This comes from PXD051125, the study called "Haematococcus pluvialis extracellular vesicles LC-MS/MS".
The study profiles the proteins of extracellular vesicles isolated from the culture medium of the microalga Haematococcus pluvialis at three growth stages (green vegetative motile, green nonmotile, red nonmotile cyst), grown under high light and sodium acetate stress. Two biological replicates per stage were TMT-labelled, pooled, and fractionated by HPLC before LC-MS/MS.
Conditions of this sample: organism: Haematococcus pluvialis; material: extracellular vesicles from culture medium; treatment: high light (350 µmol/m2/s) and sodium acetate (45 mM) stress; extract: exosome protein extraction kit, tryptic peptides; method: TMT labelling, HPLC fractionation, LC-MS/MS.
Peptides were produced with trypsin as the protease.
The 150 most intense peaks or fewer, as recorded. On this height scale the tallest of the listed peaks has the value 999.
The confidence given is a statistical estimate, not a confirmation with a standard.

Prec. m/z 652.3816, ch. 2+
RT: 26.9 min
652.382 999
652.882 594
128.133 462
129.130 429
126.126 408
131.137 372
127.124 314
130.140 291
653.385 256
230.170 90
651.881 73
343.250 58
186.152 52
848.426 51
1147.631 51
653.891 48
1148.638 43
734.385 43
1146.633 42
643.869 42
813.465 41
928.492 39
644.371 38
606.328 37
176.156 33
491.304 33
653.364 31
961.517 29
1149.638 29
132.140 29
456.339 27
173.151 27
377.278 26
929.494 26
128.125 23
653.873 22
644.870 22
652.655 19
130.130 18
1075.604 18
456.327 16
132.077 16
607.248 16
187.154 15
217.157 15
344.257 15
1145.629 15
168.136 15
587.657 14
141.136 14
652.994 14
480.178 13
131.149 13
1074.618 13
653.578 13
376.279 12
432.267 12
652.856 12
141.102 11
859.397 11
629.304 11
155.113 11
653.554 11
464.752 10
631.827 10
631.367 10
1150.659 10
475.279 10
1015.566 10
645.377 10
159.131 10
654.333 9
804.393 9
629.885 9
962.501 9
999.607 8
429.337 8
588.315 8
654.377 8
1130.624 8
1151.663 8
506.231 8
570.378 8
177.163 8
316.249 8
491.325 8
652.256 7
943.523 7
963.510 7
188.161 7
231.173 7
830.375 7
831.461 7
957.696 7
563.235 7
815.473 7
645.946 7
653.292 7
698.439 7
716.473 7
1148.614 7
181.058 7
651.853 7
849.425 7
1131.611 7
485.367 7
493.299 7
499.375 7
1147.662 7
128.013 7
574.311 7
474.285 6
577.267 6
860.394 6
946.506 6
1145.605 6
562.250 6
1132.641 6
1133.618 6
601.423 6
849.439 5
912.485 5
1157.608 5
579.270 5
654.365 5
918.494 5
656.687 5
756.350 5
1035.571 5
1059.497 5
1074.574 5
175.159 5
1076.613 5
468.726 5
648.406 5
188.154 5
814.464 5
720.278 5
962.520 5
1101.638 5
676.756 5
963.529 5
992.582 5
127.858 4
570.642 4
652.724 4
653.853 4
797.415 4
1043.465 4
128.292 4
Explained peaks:
376.28,y_1
491.30,y_2
606.33,y_3
734.39,y_4
848.43,y_5
961.52,y_6
343.25,b_1
456.34,b_2
570.38,b_3
698.44,b_4
813.47,b_5
928.49,b_6
474.29,y_2-NH3
588.32,y_3-H2O
943.52,y_6-H2O
643.87,precursor-NH3 2+
652.38,precursor 2+
230.17,intact tag
126.13,tag reporter
127.12,tag reporter
128.13,tag reporter
128.13,tag reporter
129.13,tag reporter
130.13,tag reporter
130.14,tag reporter
131.14,tag reporter
131.15,tag reporter
132.14,tag reporter isotope
231.17,intact tag isotope
344.26,b_1 isotope
644.37,precursor-NH3 2+ isotope
644.87,precursor-NH3 2+ 2nd isotope
645.38,precursor-NH3 2+ 3rd isotope
814.46,b_5 isotope
849.43,y_5 isotope
929.49,b_6 isotope
962.52,y_6 isotope
963.53,y_6 2nd isotope
Top hit: (tmt)-LINQDDK(tmt)
P(correct): 0.99
Runners-up: none found
Formula: C51[13C]8H100N12[15N]2O18
Monoisotopic mass: 1302.7549 Da
Error: -4.8 ppm
Matched intensity: 65%
Bonds covered: 6 of 6
Stretches of unproven order: none